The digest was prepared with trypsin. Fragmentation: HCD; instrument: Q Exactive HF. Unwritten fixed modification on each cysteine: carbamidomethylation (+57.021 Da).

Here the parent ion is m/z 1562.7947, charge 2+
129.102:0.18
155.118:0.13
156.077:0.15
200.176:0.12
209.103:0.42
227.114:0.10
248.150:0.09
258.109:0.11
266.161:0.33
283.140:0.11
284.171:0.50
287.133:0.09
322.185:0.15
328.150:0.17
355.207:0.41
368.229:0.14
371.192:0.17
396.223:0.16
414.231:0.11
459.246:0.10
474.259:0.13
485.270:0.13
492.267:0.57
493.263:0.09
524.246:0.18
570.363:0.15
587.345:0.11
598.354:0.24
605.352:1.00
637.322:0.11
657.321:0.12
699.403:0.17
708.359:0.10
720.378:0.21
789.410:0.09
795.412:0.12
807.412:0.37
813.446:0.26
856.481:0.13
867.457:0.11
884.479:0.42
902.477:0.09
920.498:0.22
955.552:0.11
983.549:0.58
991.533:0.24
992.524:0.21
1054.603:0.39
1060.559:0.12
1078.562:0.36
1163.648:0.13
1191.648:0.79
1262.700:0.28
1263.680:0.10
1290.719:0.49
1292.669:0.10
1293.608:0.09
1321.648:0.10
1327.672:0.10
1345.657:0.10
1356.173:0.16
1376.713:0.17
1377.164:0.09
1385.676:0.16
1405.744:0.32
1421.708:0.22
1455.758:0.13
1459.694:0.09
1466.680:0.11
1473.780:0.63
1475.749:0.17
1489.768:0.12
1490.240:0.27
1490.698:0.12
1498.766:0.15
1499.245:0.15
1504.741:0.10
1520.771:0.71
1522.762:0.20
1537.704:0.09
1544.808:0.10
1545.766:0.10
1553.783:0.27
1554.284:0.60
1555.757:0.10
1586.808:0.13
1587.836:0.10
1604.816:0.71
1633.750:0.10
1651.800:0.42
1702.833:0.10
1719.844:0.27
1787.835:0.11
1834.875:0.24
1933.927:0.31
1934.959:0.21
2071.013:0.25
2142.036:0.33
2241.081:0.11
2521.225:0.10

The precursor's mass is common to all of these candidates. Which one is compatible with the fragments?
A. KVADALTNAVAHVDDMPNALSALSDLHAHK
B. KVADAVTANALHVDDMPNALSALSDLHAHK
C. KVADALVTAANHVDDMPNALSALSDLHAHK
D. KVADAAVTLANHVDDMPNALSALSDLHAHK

Pick A, KVADALTNAVAHVDDMPNALSALSDLHAHK. Totals of matched b and y ions: 35 for A, 29 for B, 30 for C and 29 for D.

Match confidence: almost certain
Peak assignments: 605.352 -> y5 | 1191.648 -> b12 | 1520.771 -> b15 | 1604.816 -> y15 | 1473.780 -> y14 | 1554.284 -> precursor-NH3²⁺ | 983.549 -> b10 | 492.267 -> y4 | 284.171 -> y2 | 1290.719 -> b13 | 1651.800 -> b16 | 209.103 -> AH internal | 884.479 -> b9 | 355.207 -> y3 | 1054.603 -> b11 | 807.412 -> y7 | 1078.562 -> y10 | 2142.036 -> y20 | 266.161 -> y2-H2O | 1405.744 -> b14 | 1933.927 -> b19 | 1262.700 -> y12 | 1553.783 -> precursor-H2O²⁺ | 1719.844 -> y16 | 1490.240 -> y29-NH3²⁺ | 813.446 -> b8 | 2071.013 -> y19 | 991.533 -> y9 | 1834.875 -> y17 | 598.354 -> b6 | 920.498 -> y8 | 720.378 -> y6 | 129.102 -> y1-H2O | 371.192 -> ADAL internal | 699.403 -> b7 | 1376.713 -> y13 | 396.223 -> b4-H2O | 1385.676 -> b27²⁺ | 1356.173 -> y26²⁺ | 322.185 -> LHA internal | 570.363 -> a6 | 1498.766 -> y29²⁺ | 485.270 -> b5 | 1163.648 -> a12 | 1455.758 -> y14-H2O | 474.259 -> y4-H2O | 1586.808 -> y15-H2O | 1060.559 -> y10-H2O | 200.176 -> a2 | 955.552 -> a10 | 283.140 -> PNA internal | 867.457 -> b9-NH3 | 258.109 -> ADA internal | 414.231 -> b4 | 2241.081 -> y21 | 459.246 -> LHAH internal | 1702.833 -> y16-NH3 | 789.410 -> y7-H2O | 902.477 -> y8-H2O | 287.133 -> TNA internal | 1377.164 -> b27-NH3²⁺